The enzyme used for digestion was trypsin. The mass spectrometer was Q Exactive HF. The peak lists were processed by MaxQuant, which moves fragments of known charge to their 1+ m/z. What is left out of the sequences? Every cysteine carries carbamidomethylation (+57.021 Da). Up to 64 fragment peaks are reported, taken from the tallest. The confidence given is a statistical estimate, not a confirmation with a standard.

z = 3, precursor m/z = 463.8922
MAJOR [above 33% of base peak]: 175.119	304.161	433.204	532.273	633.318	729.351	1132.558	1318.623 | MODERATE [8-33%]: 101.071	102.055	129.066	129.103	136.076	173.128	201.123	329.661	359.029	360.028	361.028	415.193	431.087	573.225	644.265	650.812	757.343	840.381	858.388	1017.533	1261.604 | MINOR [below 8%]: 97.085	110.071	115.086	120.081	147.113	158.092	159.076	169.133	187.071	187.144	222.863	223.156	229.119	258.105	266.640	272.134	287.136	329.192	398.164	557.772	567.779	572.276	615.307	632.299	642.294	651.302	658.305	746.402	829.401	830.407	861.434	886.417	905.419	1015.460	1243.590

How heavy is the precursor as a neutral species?
1388.655 Da, from (m/z − 1.00728) × 3.

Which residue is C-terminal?
Arginine, i.e. R.

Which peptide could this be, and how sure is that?
AGEDRDLTVEER [99%]

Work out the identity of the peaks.
175.119 y1+ | 304.161 y2+ | 433.204 y3+ | 532.273 y4+ | 266.640 y4++ | 633.318 y5+ | 746.402 y6+ | 861.434 y7+ | 1017.533 y8+ | 1132.558 y9+ | 1261.604 y10+ | 1318.623 y11+ | 129.066 b2+ | 258.105 b3+ | 644.265 b6+ | 757.343 b7+ | 858.388 b8+ | 158.092 y1-NH3+ | 287.136 y2-NH3+ | 415.193 y3-H2O+ | 615.307 y5-H2O+ | 557.772 y9-H2O++ | 1243.590 y10-H2O+ | 650.812 y11-H2O++ | 651.302 y11-NH3++ | 840.381 b8-H2O+ | 101.071 a2+ | 729.351 a7+ | 159.076 internal GE-CO | 173.128 internal TV-CO | 187.071 internal GE | 201.123 internal TV | 229.119 internal DL | 272.134 internal DR | 102.055 imm E

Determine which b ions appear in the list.
b2, b3, b6, b7 and b8.

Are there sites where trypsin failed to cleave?
1 skipped, after R5.

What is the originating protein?
14-3-3 domain-containing protein (BJF96_g4740, A0A444S428), residues 30 to 41.